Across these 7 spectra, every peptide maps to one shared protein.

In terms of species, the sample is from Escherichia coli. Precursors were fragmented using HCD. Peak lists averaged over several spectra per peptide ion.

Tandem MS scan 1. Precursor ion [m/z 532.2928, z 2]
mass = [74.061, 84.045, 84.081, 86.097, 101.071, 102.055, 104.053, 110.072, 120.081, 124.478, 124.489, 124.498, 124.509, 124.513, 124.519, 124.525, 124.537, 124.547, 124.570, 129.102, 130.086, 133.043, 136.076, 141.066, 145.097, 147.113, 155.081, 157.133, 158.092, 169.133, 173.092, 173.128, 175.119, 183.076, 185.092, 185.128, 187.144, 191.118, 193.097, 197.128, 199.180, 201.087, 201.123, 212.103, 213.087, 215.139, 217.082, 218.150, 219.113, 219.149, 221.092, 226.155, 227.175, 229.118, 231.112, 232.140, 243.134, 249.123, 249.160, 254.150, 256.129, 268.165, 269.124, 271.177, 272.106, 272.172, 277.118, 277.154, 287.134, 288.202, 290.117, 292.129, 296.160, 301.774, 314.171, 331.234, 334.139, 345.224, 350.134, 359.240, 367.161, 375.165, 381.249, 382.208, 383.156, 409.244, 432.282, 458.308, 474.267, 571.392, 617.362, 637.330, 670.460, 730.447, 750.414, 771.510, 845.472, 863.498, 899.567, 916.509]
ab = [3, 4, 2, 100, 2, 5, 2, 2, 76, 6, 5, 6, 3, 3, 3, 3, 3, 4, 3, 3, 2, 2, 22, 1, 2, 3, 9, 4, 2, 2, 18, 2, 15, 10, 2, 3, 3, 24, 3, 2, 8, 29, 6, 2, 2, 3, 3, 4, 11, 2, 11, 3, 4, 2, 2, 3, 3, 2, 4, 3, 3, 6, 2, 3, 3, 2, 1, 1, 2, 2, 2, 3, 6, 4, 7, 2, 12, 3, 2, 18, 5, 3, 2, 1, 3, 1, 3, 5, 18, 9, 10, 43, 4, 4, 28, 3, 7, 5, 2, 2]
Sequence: FADIGQTLAK
Reliability: very high
Could also be: none in contention
What each peak is: Imm-T (74.06); Imm-Q-NH3 (84.05); Imm-K-NH3 (84.08); Imm-L/I (86.10); Imm-Q (101.07); Imm-F (120.08); y1-H2O (129.10); y1-NH3 (130.09); y1 (147.11); a2 (191.12); y2-NH3 (201.12); y2 (218.15); b2 (219.11); GQT-H2O internal (269.12); GQT internal (287.13); y3 (331.23); b3 (334.14); y4 (432.28); y6 (617.36); y7 (730.45); y8 (845.47); y9 (916.51)
Likely co-fragmented peptide: EAILYDALR (2+, m/z 532.29): y1 (175.12); b2 (201.09); y2 (288.20); b3 (314.17); y3 (359.24); y4 (474.27); y5 (637.33); y6 (750.41); y7 (863.50)

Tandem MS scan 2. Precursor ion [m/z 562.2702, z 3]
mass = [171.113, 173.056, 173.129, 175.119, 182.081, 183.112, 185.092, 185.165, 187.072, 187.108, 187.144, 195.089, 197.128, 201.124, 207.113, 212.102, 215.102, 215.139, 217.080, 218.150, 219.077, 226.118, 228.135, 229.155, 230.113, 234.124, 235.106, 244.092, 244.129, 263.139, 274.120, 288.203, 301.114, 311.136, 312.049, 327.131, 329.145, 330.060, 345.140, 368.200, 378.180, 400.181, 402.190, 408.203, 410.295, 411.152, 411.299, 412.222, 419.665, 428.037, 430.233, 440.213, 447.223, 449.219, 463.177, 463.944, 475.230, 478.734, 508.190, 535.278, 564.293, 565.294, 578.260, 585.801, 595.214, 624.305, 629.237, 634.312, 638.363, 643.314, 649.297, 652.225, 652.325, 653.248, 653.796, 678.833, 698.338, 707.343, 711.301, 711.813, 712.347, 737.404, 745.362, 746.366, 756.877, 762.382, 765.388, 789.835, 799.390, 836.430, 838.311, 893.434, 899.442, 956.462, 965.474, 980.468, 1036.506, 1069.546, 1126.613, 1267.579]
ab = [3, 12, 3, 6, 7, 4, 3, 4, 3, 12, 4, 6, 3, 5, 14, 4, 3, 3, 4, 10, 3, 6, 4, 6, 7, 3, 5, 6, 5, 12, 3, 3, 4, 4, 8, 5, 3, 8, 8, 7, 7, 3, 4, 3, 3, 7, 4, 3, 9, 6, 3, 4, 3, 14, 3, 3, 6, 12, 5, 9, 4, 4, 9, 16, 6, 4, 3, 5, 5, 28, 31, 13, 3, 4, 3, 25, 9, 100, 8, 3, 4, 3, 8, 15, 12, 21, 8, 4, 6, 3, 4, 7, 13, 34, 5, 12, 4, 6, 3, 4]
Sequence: GDVGADTLGHIAEAC(cam)AK
Reliability: very high
Could also be: none in contention
What each peak is: LG internal (171.11); b2 (173.06); AD internal (187.07); DV-CO internal (187.11); TL-CO internal (187.14); GH internal (195.09); TL-H2O internal (197.13); y2-NH3 (201.12); DV internal (215.10); TL internal (215.14); DT internal (217.08); y2 (218.15); VGA internal (228.14); GAD internal (244.09); a3 (244.13); b4-H2O (311.14); b4 (329.15); GADT internal (345.14); y3 (378.18); b5 (400.18); y4 (449.22); y9++ (478.73); y10++ (535.28); y5 (578.26); y11++ (585.80); y12-H2O++ (634.31); y12++ (643.31); y6 (649.30); y13++ (678.83); y14-H2O++ (698.34); y14++ (707.34); y7-NH3 (745.36); y15++ (756.88); y7 (762.38); y8 (899.44); y9 (956.46); b11 (1036.51); y10 (1069.55)

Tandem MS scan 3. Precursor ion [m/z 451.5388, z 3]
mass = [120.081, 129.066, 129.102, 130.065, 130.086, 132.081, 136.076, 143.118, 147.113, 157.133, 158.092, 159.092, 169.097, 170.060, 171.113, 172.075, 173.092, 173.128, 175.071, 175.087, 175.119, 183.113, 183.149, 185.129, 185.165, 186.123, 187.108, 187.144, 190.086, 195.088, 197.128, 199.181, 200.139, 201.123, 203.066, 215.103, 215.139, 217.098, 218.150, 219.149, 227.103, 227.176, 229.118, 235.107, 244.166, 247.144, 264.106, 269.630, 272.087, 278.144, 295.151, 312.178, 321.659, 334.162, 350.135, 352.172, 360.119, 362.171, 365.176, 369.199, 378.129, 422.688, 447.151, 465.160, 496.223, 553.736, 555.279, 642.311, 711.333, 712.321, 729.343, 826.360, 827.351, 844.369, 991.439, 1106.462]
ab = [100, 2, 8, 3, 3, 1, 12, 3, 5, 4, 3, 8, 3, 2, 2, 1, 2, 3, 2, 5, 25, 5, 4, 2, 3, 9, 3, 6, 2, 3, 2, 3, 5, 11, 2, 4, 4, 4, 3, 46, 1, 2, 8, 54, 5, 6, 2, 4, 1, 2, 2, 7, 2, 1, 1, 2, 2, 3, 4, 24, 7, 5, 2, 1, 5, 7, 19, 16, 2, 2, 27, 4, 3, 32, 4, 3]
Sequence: FVDFDSSWGHR
Reliability: very high
Could also be: none in contention
What each peak is: Imm-F (120.08); y1-NH3 (158.09); Imm-W (159.09); SS internal (175.07); y1 (175.12); VD-CO internal (187.11); GH internal (195.09); DS internal (203.07); VD internal (215.10); a2 (219.15); b2 (247.14); y4-NH3++ (269.63); y4++ (278.14); y2-NH3 (295.15); y2 (312.18); y5++ (321.66); FDS internal (350.14); y3-NH3 (352.17); b3 (362.17); y6++ (365.18); y3 (369.20); DFD internal (378.13); y7++ (422.69); DFDS internal (465.16); y8++ (496.22); y9++ (553.74); y4 (555.28); y5 (642.31); y6-H2O (711.33); y6-NH3 (712.32); y6 (729.34); y7-H2O (826.36); y7-H2O isotope (827.35); y7 (844.37); y8 (991.44); y9 (1106.46)

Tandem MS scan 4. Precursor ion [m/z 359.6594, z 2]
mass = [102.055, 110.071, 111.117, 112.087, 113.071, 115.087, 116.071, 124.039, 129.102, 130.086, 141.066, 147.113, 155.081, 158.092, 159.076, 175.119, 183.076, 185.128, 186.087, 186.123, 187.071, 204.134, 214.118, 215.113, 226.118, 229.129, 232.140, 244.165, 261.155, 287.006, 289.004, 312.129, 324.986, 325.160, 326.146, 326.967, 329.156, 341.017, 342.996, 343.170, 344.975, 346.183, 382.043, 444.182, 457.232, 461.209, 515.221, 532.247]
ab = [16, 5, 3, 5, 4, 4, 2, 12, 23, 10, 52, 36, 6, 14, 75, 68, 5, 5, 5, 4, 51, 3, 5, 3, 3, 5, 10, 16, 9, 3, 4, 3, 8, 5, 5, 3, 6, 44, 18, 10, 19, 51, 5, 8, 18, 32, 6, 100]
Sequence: GEADNGR
Reliability: very high
Could also be: none in contention
What each peak is: Imm-E (102.06); Imm-R-NH3 (112.09); y1-NH3 (158.09); a2 (159.08); y1 (175.12); b2 (187.07); y2-NH3 (215.11); y2 (232.14); y3-NH3 (329.16); y3 (346.18); y4-NH3 (444.18); y4 (461.21); y5-NH3 (515.22); y5 (532.25)

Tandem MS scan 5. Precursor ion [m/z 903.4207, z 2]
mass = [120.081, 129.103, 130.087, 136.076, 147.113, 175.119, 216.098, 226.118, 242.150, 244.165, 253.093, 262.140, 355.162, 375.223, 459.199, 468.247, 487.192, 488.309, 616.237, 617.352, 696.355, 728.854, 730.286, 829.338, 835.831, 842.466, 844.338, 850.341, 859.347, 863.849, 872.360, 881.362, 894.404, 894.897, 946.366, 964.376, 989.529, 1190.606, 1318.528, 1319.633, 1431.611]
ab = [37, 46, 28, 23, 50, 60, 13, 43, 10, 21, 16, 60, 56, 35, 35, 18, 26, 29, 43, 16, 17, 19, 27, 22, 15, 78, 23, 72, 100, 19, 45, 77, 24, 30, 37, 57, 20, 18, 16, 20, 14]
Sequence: FSDHENSFPQELLDK
Reliability: very high
Could also be: none in contention
What each peak is: Imm-F (120.08); y1-H2O (129.10); y1-NH3 (130.09); y1 (147.11); PQ internal (226.12); DH internal (253.09); y2 (262.14); PQE internal (355.16); y3 (375.22); a4 (459.20); PQEL internal (468.25); b4 (487.19); y4 (488.31); b5 (616.24); y5 (617.35); PQELLD internal (696.36); y12++ (728.85); b6 (730.29); y7 (842.47); parent-H2O++ (894.40); parent-NH3++ (894.90); b8-H2O (946.37); b8 (964.38); y8 (989.53); y10 (1190.61); b11 (1318.53); y11 (1319.63); b12 (1431.61)

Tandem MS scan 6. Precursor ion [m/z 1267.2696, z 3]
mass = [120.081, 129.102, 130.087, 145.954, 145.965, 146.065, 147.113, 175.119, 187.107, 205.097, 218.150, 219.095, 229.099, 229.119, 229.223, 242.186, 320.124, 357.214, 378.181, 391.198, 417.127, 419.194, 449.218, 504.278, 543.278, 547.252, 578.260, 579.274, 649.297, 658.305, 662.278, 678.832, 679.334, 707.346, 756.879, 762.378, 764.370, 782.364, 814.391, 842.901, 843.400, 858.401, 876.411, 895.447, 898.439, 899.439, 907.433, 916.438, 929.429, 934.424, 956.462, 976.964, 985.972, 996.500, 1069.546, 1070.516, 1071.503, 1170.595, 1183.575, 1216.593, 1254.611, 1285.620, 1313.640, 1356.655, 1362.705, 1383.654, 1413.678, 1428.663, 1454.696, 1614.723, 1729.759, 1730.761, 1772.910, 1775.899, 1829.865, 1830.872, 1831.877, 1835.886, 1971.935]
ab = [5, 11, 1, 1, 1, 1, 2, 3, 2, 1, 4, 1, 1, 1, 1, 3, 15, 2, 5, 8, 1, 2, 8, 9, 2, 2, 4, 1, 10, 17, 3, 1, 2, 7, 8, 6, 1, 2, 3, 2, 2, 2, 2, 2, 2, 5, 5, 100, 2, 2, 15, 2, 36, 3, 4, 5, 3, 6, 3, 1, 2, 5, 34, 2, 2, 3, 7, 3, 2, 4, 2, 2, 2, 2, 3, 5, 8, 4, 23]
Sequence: FIM(ox)VLDSFGIGATEDAERFGDVGADTLGHIAEAC(cam)AK
Reliability: very high
Could also be: none in contention
What each peak is: Imm-F (120.08); y1-H2O (129.10); y1-NH3 (130.09); y1 (147.11); FG internal (205.10); y2 (218.15); LD internal (229.12); FGD internal (320.12); y3 (378.18); FGDV internal (419.19); y4 (449.22); y5 (578.26); y5 isotope (579.27); y6 (649.30); y13++ (678.83); y13++ isotope (679.33); y14++ (707.35); y15++ (756.88); y7 (762.38); y16++ (814.39); y17++ (842.90); y17++ isotope (843.40); y8 (899.44); y18-H2O++ (907.43); y18++ (916.44); y9 (956.46); y19-NH3++ (985.97); y10 (1069.55); y11 (1170.60); y12 (1285.62); y13 (1356.66); y14 (1413.68); y18 (1831.88)

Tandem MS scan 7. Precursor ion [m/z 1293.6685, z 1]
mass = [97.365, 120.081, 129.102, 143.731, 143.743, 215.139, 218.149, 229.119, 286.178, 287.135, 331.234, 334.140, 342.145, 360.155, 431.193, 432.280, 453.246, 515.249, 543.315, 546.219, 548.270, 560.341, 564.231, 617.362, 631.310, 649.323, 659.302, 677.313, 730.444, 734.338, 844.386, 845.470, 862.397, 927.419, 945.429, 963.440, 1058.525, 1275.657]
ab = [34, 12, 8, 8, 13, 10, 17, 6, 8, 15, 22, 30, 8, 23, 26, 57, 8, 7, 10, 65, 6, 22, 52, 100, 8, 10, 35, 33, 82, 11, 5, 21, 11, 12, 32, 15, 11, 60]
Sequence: ETFADIGQTLAK
Reliability: very high
Could also be: none in contention
What each peak is: Imm-F (120.08); y1-H2O (129.10); TL internal (215.14); y2 (218.15); DI internal (229.12); TLA internal (286.18); GQT internal (287.14); y3 (331.23); FAD internal (334.14); y4 (432.28); y5 (560.34); b5 (564.23); y6 (617.36); a6 (649.32); b6-H2O (659.30); b6 (677.31); y7 (730.44); b7 (734.34); b8-H2O (844.39); y8 (845.47); b8 (862.40); b9-H2O (945.43); b9 (963.44); b10-H2O (1058.53); parent-H2O (1275.66)

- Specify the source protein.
  Phosphopentomutase (deoB, P0A6K6).

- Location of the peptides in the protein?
  FIMVLDSFGIGATEDAERFGDVGADTLGHIAEACAK (5-40), GDVGADTLGHIAEACAK (24-40), GEADNGR (41-47), FSDHENSFPQELLDK (117-131), FVDFDSSWGHR (302-312), ETFADIGQTLAK (382-393), FADIGQTLAK (384-393).

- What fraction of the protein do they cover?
  81 of its 407 residues (20%).